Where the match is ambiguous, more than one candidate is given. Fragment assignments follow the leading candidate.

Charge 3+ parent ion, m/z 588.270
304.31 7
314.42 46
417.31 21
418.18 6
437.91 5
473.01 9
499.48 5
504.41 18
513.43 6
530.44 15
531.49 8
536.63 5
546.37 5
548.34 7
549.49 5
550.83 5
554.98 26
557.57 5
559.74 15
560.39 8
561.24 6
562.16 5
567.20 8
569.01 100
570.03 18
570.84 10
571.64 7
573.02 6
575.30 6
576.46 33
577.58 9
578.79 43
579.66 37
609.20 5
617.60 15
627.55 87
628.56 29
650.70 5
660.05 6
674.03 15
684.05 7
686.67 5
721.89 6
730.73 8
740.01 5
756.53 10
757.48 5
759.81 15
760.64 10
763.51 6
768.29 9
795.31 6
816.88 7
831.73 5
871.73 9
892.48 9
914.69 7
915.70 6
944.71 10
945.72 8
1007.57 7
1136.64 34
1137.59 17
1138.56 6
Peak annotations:
- b(9)++, 569.01
- y(5), 627.55
- y(5)++, 314.42
- b(9), 1136.64
- y(5) isotope, 628.56
- y(13)+++, 554.98
- y(3), 417.31
- b(8)++, 504.41
- b(9) isotope, 1137.59
- b(9)-H2O++, 559.74
- y(4), 530.44
- b(11)++, 674.03
- b(10)++, 617.60
- y(6), 756.53
- b(7), 892.48
- b(12)++, 730.73
- y(2), 304.31
- b(8), 1007.57
- y(4)-NH3, 513.43
- y(3) isotope, 418.18
- b(6), 763.51
- y(13)++, 831.73
- y(6) isotope, 757.48
Candidate: TYHM[+15.9949]VDEDEPILER, 99%
Modified residues: oxidation on M4
Chemical formula: C75H115N19O28S
Monoisotopic mass: 1761.7880 Da
Intensity explained: 57%
Bonds covered: 8 of 13
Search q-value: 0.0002
Order taken from the database: Y2-D6, E13-R14

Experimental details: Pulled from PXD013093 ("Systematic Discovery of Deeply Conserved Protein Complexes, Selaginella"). Material from Selaginella moellendorffii was analysed. Sample conditions: run type: fraction series; material: green tissue; extract: native protein extract, size exclusion chromatography; fraction: SEC fraction 06. Digestion was done with trypsin. Measured on Orbitrap Fusion Lumos. Expect fragment mass errors of up to 0.5 m/z.